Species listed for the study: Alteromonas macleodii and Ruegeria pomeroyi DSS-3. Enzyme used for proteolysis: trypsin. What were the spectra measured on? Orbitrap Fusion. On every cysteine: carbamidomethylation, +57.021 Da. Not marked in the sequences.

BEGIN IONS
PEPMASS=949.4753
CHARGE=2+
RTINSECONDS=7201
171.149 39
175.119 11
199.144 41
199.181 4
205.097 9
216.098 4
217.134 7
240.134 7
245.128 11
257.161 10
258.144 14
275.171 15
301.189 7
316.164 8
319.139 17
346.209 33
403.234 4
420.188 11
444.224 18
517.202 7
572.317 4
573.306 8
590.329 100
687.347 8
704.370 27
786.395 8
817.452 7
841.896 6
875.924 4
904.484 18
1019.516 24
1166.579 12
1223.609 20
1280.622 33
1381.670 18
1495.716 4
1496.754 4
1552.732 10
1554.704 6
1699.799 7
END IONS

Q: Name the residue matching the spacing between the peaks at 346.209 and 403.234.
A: A gap of 57.025 fits glycine (G), residue mass 57.021.

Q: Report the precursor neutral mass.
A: Mass (neutral) 1896.936 Da, computed as (m/z − 1.00728) × 2.

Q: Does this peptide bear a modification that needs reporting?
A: No.

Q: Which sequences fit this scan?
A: {"VVFGNTGGFDSLNPFAQK": 0.99}

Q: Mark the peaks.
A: a2 at 171.15, b2 at 199.14, internal-FG at 205.10, internal-NT at 216.10, internal-PF-CO at 217.13, internal-PF at 245.13, y2-H2O at 257.16, y2-NH3 at 258.14, y2 at 275.17, internal-PFA at 316.16, internal-FGN at 319.14, b3 at 346.21, b4 at 403.23, internal-FGNT at 420.19, internal-PFAQ at 444.22, y5-NH3 at 573.31, y5 at 590.33, y6-NH3 at 687.35, y6 at 704.37, y7 at 817.45, y16-NH3++ at 841.90, y8 at 904.48, y9 at 1019.52, y10 at 1166.58, y11 at 1223.61, y12 at 1280.62, y13 at 1381.67, y14 at 1495.72, b15 at 1552.73, y16 at 1699.80

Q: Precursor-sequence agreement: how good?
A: m/z calculated: 949.4758. Resulting error: -0.5 ppm.